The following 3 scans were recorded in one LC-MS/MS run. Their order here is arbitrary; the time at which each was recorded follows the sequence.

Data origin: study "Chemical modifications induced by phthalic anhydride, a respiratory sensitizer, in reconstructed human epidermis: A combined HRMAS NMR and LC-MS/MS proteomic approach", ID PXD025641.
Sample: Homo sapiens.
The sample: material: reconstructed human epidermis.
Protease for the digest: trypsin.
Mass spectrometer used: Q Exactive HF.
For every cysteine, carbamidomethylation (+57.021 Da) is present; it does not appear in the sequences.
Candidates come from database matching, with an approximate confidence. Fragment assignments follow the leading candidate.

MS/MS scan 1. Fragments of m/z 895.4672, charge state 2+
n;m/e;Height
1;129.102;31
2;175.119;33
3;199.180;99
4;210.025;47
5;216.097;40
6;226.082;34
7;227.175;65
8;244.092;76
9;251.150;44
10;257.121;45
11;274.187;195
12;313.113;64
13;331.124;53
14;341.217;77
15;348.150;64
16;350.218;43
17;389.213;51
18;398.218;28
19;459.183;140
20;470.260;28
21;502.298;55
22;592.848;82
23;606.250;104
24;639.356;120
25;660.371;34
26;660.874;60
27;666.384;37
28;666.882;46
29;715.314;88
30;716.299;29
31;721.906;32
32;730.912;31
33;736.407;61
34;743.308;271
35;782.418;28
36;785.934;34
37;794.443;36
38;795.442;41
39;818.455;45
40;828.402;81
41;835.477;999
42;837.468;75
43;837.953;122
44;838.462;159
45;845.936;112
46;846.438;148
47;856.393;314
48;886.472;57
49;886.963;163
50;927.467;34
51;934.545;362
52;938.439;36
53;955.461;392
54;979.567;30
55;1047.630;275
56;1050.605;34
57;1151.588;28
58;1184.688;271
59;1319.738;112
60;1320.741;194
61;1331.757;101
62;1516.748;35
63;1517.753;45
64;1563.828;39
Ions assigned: internal SQ (216.097) | internal HL (251.150) | y2 (274.187) | b3-H2O (313.113) | b3 (331.124) | internal HLV (350.218) | y3 (389.213) | internal FHL (398.218) | b4 (459.183) | y4 (502.298) | y10²⁺ (592.848) | b5 (606.250) | y5 (639.356) | y11²⁺ (666.384) | y11²⁺ 13C (666.882) | a6 (715.314) | b6 (743.308) | y13-NH3²⁺ (785.934) | y13²⁺ (794.443) | y7-NH3 (818.455) | a7 (828.402) | y7 (835.477) | y14²⁺ (837.953) | b7 (856.393) | precursor-H2O²⁺ (886.472) | precursor-NH3²⁺ (886.963) | a8 (927.467) | y8 (934.545) | b8-NH3 (938.439) | b8 (955.461) | y9 (1047.630) | b10 (1151.588) | y10 (1184.688) | y11 (1331.757) | b13 (1516.748) | b13 13C (1517.753)
Possible identities: {"DSQQFHLVPVHLDRV": 0.99}
Eluted at 99.9 min

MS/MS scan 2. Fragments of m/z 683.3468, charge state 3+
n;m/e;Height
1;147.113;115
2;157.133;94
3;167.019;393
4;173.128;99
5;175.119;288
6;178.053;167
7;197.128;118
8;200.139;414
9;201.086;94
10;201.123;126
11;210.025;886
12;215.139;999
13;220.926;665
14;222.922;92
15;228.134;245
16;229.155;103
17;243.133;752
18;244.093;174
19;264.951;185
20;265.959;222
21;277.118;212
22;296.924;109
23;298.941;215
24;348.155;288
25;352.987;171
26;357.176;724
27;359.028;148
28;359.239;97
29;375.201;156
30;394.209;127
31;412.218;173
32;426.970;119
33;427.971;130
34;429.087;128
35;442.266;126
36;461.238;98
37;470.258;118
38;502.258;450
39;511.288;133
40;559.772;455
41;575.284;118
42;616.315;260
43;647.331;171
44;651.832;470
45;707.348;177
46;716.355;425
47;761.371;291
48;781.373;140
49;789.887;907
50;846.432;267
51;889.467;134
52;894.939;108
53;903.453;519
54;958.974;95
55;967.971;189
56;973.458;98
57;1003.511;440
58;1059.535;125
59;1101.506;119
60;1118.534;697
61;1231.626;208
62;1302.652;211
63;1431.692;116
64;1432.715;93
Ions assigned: y1 (175.119) | internal NL-CO (200.139) | internal EA (201.086) | a2 (215.139) | internal NL (228.134) | b2 (243.133) | internal EN (244.093) | internal FE (277.118) | internal FEA (348.155) | b3 (357.176) | y3 (359.239) | internal NLF (375.201) | a4 (442.266) | internal LFEA (461.238) | b4 (470.258) | y8²⁺ (502.258) | y9²⁺ (559.772) | y10²⁺ (616.315) | y5 (647.331) | y11²⁺ (651.832) | y12-H2O²⁺ (707.348) | y12²⁺ (716.355) | y6 (761.371) | b13²⁺ (781.373) | y13²⁺ (789.887) | y14²⁺ (846.432) | y7 (889.467) | y15-NH3²⁺ (894.939) | y15²⁺ (903.453) | y16-H2O²⁺ (958.974) | y16²⁺ (967.971) | y8 (1003.511) | y9-NH3 (1101.506) | y9 (1118.534) | y10 (1231.626) | y11 (1302.652) | y12 (1431.692)
Possible identities: {"LENLFEALN(+0.98)NKNCQALR": 0.99}
Eluted at 116.3 min

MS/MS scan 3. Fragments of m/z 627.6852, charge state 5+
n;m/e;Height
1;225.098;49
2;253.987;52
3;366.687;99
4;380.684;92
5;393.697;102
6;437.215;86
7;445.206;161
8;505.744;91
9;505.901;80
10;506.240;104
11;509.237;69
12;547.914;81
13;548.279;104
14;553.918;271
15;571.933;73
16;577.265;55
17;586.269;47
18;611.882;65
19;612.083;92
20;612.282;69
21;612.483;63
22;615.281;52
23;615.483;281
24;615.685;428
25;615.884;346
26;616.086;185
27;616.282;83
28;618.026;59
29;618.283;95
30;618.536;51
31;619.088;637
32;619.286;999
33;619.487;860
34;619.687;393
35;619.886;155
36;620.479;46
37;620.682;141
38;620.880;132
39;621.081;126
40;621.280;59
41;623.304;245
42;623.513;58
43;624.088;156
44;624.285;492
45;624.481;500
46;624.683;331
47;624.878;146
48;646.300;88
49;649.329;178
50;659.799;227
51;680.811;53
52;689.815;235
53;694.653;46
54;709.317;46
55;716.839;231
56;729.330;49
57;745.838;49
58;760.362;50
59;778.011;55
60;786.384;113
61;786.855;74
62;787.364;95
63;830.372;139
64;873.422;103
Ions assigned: b7²⁺ (380.684) | y7²⁺ (393.697) | y8²⁺ (437.215) | b8²⁺ (445.206) | y9²⁺ (505.744) | y14³⁺ (505.901) | y14³⁺ 13C (506.240) | b9²⁺ (509.237) | y5 (548.279) | y16³⁺ (553.918) | b16³⁺ (586.269) | b17³⁺ (615.281) | y28⁵⁺ (616.282) | b6 (623.304) | precursor-H2O⁵⁺ (624.088) | precursor-NH3⁵⁺ (624.285) | precursor-NH3⁵⁺ 13C (624.481) | precursor-NH3⁵⁺ 13C2 (624.683) | y12²⁺ (646.300) | y6 (649.329) | b12²⁺ (659.799) | y13-H2O²⁺ (680.811) | y13²⁺ (689.815) | b13-H2O²⁺ (729.330) | b7 (760.362) | y7 (786.384) | y15²⁺ (786.855) | y15²⁺ 13C (787.364) | y16²⁺ (830.372) | y8 (873.422)
Possible identities: {"GRQGSHHEQSVDR(+0.98)SGHSGSHHSHTTSQGR": 0.85, "GRQGSHHEQSVDRSGHSGSHHSHTTSQGR as its M+1 isotope": 0.05}
A deamidated peptide is hard to tell from a heavier isotope of the unmodified one.
Eluted at 10.5 min